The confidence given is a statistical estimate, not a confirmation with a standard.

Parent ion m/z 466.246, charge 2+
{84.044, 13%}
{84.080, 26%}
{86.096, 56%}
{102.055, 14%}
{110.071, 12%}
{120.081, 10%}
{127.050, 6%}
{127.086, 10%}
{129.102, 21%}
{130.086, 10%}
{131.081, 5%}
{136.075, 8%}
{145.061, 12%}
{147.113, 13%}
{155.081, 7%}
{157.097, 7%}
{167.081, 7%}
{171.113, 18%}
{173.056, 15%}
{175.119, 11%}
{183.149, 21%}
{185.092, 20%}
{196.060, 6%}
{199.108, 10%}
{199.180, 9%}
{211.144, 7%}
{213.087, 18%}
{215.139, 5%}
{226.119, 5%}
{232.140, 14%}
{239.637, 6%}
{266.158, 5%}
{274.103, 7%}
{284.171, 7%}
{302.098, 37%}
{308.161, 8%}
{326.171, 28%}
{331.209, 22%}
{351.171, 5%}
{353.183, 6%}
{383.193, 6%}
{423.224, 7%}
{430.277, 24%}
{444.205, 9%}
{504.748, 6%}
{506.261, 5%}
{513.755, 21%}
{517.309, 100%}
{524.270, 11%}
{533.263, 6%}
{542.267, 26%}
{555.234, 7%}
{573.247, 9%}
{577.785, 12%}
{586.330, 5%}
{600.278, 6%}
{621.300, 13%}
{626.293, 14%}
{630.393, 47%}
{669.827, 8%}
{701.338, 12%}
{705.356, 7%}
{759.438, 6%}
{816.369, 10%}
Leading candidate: N[+0.9840]GELSVVGR 0.98
Molecular formula: C38H66N12O15
Explained intensity: 42%
Cleavages seen: 7 of 8
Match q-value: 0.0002
Order taken from the database: N1-G2
Peak annotations: 84.04 -> imm(E-H2O), 86.10 -> imm(L/I), 102.06 -> imm(E), 145.06 -> a2, 173.06 -> b2, 175.12 -> y1, 232.14 -> y2, 274.10 -> a3, 302.10 -> b3, 331.21 -> y3, 430.28 -> y4, 517.31 -> y5, 630.39 -> y6, 759.44 -> y7

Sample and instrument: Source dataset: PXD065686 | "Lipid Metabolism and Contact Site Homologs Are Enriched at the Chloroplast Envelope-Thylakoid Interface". Taxonomy: Lathyrus oleraceus. Conditions of this sample: material: chloroplast membrane fraction; extract: sucrose gradient membrane fraction, in-gel tryptic digest. For digestion, trypsin was used. Instrument of acquisition: Orbitrap Eclipse.